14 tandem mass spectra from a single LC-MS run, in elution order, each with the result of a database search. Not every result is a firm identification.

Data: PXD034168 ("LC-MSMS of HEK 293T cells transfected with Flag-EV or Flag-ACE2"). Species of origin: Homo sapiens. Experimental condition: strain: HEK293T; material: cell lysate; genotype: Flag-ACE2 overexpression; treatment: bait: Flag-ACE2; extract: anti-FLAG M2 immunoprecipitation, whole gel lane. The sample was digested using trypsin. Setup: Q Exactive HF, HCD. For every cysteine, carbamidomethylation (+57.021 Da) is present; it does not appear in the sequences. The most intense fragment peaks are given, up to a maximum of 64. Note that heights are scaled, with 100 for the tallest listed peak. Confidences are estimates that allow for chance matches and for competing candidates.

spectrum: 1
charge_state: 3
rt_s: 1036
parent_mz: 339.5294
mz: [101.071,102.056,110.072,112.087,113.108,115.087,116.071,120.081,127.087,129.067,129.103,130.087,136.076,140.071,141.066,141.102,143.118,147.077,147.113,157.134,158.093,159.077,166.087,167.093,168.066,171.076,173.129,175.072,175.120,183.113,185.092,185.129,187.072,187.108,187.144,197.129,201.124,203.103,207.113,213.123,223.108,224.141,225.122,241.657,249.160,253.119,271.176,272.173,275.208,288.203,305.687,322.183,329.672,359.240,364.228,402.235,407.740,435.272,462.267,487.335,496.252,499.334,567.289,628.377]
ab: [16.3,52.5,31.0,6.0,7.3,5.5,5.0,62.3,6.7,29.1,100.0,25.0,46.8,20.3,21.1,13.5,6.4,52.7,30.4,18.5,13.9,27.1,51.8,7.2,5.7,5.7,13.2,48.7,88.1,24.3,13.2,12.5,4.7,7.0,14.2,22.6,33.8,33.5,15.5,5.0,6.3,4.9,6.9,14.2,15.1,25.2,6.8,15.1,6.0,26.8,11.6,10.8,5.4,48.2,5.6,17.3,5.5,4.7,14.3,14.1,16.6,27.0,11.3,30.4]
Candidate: TTSISPALAR, leaning; alternatively SLENITALR, doubtful
The evidence is split between these peptides.
Peak labels (first sequence): 112.087 imm. R-NH3; 158.093 y1-NH3; 175.120 y1; 185.092 b2-H2O; 203.103 b2; 359.240 y3; 364.228 y7(2+); 407.740 y8(2+)

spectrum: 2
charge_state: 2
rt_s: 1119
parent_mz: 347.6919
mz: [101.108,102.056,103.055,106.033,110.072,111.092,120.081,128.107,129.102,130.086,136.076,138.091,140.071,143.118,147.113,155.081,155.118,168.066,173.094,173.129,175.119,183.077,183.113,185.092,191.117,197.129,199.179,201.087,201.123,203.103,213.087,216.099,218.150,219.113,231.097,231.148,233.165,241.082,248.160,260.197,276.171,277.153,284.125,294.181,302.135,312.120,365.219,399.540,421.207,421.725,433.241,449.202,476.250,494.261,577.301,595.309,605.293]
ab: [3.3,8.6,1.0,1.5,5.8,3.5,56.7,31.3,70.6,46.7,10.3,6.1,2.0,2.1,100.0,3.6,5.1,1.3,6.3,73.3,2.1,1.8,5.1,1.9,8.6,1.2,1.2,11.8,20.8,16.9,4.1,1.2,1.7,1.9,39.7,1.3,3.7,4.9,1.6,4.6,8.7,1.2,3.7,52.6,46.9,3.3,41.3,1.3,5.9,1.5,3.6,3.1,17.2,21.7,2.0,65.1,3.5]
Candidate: unidentified

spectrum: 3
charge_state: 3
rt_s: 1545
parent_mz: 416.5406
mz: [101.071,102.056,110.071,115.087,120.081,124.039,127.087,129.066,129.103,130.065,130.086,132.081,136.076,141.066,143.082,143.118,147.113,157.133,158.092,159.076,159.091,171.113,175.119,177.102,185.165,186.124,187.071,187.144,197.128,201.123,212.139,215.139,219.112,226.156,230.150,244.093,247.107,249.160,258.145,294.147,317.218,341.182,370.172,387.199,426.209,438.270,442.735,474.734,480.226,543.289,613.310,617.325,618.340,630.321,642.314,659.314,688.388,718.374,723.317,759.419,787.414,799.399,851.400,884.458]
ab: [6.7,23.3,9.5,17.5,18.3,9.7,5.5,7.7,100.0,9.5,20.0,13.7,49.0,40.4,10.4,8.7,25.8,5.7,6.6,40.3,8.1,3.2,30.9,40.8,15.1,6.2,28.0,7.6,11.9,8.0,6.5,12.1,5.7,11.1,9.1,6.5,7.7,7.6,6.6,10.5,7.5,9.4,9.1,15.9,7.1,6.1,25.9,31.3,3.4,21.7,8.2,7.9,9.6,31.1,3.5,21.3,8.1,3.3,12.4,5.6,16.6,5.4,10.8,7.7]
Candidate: GEIPKDQWM[Oxidation]K, confident
Molecular formula: C55H86N14O17S; Share of listed intensity explained: 43%
Peak labels: 101.071 imm. Q; 102.056 imm. E; 129.103 y1-H2O; 130.086 y1-NH3; 147.113 y1; 159.076 a2; 159.091 imm. W; 187.071 b2; 230.150 y2-CH4SO; 294.147 y2; 341.182 int. PKD; 426.209 y6(2+); 442.735 y7-CH4SO(2+); 474.734 y7(2+); 480.226 y3; 659.314 y5-CH4SO; 723.317 y5; 787.414 y6-CH4SO; 851.400 y6; 884.458 y7-CH4SO

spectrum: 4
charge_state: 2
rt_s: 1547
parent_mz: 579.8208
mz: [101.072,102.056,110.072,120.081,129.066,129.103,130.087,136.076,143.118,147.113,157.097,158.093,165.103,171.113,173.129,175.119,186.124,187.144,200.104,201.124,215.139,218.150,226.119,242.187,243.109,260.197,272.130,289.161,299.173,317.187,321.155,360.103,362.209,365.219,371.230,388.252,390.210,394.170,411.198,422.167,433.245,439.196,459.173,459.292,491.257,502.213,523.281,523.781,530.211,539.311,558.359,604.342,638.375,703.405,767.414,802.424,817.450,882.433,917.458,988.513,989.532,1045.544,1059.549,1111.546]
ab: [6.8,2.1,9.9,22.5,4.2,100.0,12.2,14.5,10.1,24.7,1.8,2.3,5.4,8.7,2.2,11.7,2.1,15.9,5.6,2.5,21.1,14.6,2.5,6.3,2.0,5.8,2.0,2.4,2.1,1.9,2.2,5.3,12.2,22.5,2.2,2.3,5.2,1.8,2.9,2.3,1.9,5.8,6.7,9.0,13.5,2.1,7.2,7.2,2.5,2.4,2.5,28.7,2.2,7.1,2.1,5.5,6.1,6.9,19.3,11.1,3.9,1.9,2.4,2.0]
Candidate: no confident match

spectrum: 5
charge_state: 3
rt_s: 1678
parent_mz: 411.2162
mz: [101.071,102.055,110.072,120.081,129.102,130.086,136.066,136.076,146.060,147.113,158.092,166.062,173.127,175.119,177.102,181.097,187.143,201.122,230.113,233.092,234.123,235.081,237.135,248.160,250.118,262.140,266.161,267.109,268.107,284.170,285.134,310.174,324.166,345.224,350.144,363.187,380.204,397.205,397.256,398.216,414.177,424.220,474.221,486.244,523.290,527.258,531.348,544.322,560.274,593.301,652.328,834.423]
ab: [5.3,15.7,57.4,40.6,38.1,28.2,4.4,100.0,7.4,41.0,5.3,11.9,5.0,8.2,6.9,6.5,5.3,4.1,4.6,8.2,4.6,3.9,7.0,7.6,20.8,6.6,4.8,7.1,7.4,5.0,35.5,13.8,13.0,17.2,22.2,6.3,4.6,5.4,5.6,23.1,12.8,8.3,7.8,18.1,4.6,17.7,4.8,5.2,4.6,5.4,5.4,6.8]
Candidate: IFHELTQTDK, fairly confident
Molecular formula: C55H86N14O18; Share of listed intensity explained: 45%
Peak labels: 101.071 imm. Q; 102.055 imm. E; 110.072 imm. H; 120.081 imm. F; 129.102 y1-H2O; 130.086 y1-NH3; 147.113 y1; 262.140 y2; 363.187 y3; 380.204 b3-H2O; 398.216 b3; 414.177 int. FHE; 474.221 y4-NH3; 486.244 y8(2+); 527.258 b4; 834.423 y7

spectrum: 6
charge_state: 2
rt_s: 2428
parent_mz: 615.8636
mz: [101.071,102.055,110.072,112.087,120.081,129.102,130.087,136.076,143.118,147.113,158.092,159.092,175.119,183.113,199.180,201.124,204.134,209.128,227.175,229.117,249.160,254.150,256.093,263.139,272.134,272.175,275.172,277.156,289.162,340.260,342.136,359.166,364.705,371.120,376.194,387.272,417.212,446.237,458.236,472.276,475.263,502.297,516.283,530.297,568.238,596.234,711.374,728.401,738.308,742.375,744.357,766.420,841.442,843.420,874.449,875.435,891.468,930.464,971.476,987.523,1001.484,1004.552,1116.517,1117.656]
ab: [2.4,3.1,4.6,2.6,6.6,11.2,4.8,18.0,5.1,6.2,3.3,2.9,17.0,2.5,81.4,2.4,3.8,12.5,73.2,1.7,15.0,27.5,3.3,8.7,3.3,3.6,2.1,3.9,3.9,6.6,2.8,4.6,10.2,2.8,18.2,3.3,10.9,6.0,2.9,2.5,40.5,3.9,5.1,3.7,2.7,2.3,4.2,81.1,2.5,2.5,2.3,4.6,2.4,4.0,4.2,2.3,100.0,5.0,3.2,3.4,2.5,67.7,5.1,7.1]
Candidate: unassigned

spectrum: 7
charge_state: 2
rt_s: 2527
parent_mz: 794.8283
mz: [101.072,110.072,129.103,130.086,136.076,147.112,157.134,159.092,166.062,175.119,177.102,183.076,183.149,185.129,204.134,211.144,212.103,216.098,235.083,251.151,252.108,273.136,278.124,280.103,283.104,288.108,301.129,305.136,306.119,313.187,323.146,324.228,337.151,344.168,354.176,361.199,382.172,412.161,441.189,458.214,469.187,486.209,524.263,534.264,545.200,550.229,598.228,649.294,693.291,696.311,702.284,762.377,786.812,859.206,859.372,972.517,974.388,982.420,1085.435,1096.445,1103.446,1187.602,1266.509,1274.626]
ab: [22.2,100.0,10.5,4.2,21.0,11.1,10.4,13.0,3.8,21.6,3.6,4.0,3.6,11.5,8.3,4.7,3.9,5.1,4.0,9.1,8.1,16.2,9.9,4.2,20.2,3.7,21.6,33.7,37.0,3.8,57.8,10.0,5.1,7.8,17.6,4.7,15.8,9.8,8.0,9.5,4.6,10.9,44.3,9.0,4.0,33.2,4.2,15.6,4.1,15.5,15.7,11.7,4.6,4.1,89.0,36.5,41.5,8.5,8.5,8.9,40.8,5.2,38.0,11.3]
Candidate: ANHYEDYGDYWR, confident
Molecular formula: C72H89N19O23; Share of listed intensity explained: 60%
Peak labels: 110.072 imm. H; 136.076 imm. Y; 159.092 imm. W; 175.119 y1; 252.108 int. NH; 273.136 int. HY-CO; 301.129 int. HY; 305.136 b3-H2O; 306.119 b3-NH3; 323.146 b3; 344.168 y2-NH3; 361.199 y2; 458.214 a4; 469.187 b4-NH3; 486.209 b4; 524.263 y3; 545.200 int. HYED; 598.228 b5-NH3; 696.311 y5; 702.284 y10(2+); 859.372 y6; 1085.435 y8-H2O; 1103.446 y8; 1266.509 y9

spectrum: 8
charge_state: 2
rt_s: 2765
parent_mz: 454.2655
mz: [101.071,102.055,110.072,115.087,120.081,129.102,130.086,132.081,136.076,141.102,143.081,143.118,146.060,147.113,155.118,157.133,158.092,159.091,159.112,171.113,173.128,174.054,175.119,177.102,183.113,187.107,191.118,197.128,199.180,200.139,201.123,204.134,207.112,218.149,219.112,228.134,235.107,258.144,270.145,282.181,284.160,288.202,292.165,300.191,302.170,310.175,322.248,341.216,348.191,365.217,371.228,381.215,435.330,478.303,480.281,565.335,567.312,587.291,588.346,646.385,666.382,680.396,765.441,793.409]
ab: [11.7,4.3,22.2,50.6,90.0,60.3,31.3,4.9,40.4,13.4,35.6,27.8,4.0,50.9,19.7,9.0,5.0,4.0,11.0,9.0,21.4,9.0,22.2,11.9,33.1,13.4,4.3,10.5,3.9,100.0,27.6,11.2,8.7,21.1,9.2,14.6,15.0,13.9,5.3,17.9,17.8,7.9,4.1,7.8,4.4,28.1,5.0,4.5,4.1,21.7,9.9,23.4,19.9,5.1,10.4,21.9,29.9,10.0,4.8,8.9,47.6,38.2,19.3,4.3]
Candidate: AAVTSLFAK, confident
Molecular formula: C42H70N10O12; Share of listed intensity explained: 49%
Peak labels: 115.087 a2; 120.081 imm. F; 129.102 y1-H2O; 130.086 y1-NH3; 143.081 b2; 147.113 y1; 200.139 y2-H2O; 201.123 y2-NH3; 218.149 y2; 284.160 int. TSL-H2O; 302.170 int. TSL; 348.191 y3-NH3; 365.217 y3; 478.303 y4; 565.335 y5; 666.382 y6; 765.441 y7

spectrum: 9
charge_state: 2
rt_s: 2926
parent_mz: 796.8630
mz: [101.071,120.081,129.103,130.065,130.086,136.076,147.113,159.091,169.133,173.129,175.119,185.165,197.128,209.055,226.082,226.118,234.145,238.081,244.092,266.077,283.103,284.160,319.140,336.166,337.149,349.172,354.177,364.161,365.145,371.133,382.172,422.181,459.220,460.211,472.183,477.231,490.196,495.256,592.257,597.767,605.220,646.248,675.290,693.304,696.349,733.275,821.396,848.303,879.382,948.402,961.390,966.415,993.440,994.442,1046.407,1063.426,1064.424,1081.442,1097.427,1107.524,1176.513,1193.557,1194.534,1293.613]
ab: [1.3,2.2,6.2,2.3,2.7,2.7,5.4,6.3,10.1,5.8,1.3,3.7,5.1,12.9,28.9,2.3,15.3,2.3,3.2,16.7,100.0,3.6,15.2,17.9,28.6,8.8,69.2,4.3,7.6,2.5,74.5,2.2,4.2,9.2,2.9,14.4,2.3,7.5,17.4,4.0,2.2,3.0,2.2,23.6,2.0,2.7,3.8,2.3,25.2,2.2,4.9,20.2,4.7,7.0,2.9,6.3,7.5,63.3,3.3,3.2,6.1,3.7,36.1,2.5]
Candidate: unidentified

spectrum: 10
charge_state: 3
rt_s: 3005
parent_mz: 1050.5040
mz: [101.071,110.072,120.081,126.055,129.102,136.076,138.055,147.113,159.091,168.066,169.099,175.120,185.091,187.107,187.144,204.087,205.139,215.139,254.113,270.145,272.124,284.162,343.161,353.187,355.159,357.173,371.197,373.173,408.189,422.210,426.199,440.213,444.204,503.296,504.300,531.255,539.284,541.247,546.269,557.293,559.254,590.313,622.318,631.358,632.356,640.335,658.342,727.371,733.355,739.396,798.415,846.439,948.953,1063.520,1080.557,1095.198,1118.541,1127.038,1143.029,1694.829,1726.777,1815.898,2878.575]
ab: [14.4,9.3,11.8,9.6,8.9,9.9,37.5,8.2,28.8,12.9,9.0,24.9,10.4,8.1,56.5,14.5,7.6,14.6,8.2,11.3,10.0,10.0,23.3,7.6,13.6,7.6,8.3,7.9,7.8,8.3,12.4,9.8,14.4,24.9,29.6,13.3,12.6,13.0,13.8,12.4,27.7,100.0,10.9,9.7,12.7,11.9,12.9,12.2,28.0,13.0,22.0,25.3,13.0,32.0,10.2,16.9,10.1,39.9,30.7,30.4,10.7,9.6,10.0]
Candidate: not identified

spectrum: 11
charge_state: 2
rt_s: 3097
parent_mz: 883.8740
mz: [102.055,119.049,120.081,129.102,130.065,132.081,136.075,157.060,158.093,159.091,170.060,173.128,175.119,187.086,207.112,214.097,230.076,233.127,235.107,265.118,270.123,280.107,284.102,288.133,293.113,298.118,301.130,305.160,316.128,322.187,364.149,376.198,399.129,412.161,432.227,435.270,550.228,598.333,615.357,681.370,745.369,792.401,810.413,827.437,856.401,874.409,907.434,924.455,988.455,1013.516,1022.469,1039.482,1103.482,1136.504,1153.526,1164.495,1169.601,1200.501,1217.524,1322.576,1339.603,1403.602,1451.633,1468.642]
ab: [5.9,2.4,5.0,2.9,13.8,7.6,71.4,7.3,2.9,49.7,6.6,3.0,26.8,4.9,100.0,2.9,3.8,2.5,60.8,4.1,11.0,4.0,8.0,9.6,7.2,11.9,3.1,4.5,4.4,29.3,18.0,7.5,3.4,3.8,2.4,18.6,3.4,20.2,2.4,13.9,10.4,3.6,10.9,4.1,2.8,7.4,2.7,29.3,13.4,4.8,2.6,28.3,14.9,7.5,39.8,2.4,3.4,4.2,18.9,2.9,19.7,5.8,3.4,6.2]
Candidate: AYEWNDNEM[Oxidation]YLFR, confident
Molecular formula: C80H107N19O25S; Share of listed intensity explained: 84%
Peak labels: 102.055 imm. E; 120.081 imm. F; 136.075 imm. Y; 158.093 y1-NH3; 159.091 imm. W; 175.119 y1; 207.112 a2; 230.076 int. ND; 235.107 b2; 265.118 int. YE-CO; 288.133 int. EW-CO; 293.113 int. YE; 298.118 int. EW-H2O; 301.130 int. WN; 305.160 y2-NH3; 316.128 int. EW; 322.187 y2; 364.149 b3; 435.270 y3; 550.228 b4; 598.333 y4; 681.370 y5-CH4SO; 745.369 y5; 810.413 y6-CH4SO; 856.401 y6-H2O; 874.409 y6; 924.455 y7-CH4SO; 988.455 y7; 1039.482 y8-CH4SO; 1103.482 y8; 1153.526 y9-CH4SO; 1200.501 y9-NH3; 1217.524 y9; 1339.603 y10-CH4SO; 1403.602 y10; 1468.642 y11-CH4SO

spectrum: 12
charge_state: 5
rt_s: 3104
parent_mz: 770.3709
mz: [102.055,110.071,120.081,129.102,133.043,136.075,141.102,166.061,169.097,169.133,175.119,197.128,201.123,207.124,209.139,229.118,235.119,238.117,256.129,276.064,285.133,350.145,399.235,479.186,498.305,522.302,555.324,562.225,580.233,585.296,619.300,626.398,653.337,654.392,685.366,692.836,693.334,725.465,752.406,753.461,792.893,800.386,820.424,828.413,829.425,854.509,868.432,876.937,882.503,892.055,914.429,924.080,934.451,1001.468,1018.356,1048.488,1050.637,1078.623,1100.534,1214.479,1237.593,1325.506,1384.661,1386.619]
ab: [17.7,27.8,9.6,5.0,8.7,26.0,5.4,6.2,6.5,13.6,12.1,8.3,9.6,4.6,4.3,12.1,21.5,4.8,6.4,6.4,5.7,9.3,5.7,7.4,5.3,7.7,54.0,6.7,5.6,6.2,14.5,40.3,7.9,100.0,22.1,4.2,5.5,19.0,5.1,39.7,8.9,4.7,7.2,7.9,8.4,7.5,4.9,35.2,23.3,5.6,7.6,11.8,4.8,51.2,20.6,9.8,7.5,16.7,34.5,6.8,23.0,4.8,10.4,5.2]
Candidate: REIVGVVEPVPHDETYCDPASLFHVSNDYSFIR, confident
Molecular formula: C172H255N45O54S; Share of listed intensity explained: 91%
Peak labels: 102.055 imm. E; 110.071 imm. H; 120.081 imm. F; 133.043 imm. C(cam); 136.075 imm. Y; 141.102 int. PA-CO; 169.097 int. PA; 169.133 int. PV-CO; 175.119 y1; 197.128 int. PV; 201.123 int. SL; 207.124 int. PH-CO; 229.118 int. VE; 235.119 int. PH; 238.117 int. PAS-H2O; 256.129 int. PAS; 276.064 int. CD; 285.133 int. FH; 350.145 int. PHD; 399.235 b3; 479.186 int. PHDE; 498.305 b4; 522.302 y4; 555.324 b5; 580.233 int. PHDET; 619.300 y10(2+); 626.398 a6; 653.337 int. PASLFH; 654.392 b6; 685.366 y5; 692.836 y11(2+); 693.334 y11(2+) iso1; 725.465 a7; 753.461 b7; 792.893 y13(2+); 800.386 y6; 820.424 b15-H2O(2+); 828.413 y14(2+); 829.425 b15(2+); 854.509 a8; 868.432 y15-NH3(2+); 876.937 y15(2+); 882.503 b8; 914.429 y7; 924.080 y23(3+); 934.451 y16(2+); 1001.468 y8; 1048.488 b18(2+); 1078.623 b10; 1100.534 y9; 1237.593 y10; 1384.661 y11

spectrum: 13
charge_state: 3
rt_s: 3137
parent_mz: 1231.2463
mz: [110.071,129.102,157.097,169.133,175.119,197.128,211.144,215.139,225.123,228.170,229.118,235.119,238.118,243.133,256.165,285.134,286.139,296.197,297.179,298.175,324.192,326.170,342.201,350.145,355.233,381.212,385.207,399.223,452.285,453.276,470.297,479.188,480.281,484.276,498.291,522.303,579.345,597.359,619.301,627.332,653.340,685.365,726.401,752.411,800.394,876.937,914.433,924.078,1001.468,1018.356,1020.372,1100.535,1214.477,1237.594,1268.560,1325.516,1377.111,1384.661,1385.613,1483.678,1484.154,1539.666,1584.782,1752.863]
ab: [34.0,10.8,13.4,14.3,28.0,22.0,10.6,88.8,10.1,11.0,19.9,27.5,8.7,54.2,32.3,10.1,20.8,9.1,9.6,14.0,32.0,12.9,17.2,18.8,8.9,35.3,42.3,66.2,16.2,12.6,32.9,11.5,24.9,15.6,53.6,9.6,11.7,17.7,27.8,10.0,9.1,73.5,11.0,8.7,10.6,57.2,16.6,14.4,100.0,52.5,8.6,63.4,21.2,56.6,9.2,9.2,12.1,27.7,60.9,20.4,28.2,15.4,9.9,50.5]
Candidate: EIVGVVEPVPHDETYCDPASLFHVSNDYSFIR, confident
Molecular formula: C166H243N41O53S; Share of listed intensity explained: 83%
Peak labels: 110.071 imm. H; 129.102 int. VG-CO; 157.097 int. VG; 169.133 int. PV-CO; 175.119 y1; 197.128 int. PV; 215.139 a2; 225.123 b2-H2O; 229.118 int. VE; 235.119 int. PH; 243.133 b2; 256.165 int. VGV; 285.134 int. FH; 324.192 b3-H2O; 326.170 int. VEP; 342.201 b3; 350.145 int. PHD; 355.233 int. VGVV; 381.212 b4-H2O; 385.207 int. GVVE; 399.223 b4; 470.297 a5; 479.188 int. PHDE; 480.281 b5-H2O; 498.291 b5; 522.303 y4; 579.345 b6-H2O; 597.359 b6; 619.301 y10(2+); 627.332 b12-H2O(2+); 653.340 int. PASLFH; 685.365 y5; 726.401 b7; 800.394 y6; 876.937 y15(2+); 914.433 y7; 1001.468 y8; 1100.535 y9; 1237.594 y10; 1268.560 y21(2+); 1384.661 y11; 1385.613 y23(2+); 1483.678 y25(2+); 1539.666 y26-NH3(2+); 1584.782 y13; 1752.863 y15

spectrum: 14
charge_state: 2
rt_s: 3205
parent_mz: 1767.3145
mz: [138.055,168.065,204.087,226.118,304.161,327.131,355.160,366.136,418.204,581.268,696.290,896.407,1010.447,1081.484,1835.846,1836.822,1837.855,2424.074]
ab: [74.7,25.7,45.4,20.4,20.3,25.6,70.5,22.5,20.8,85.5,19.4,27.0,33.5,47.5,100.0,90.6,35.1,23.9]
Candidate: VCNPDNPQECLLLEPGLNEIM[Oxidation]ANSLDYNER, tentative; alternatively VCNP[Oxidation]DNPQECLLLEPGLNEIMANSLDYNER, doubtful; alternatively VCNPDNP[Oxidation]QECLLLEPGLNEIMANSLDYNER, doubtful
The site of the modification is ambiguous.
Peak labels (first sequence): 226.118 int. PQ; 304.161 y2; 327.131 int. NPD; 355.160 int. PQE; 418.204 y3; 581.268 y4; 696.290 y5; 896.407 y7; 1010.447 y8; 1081.484 y9; 1836.822 b16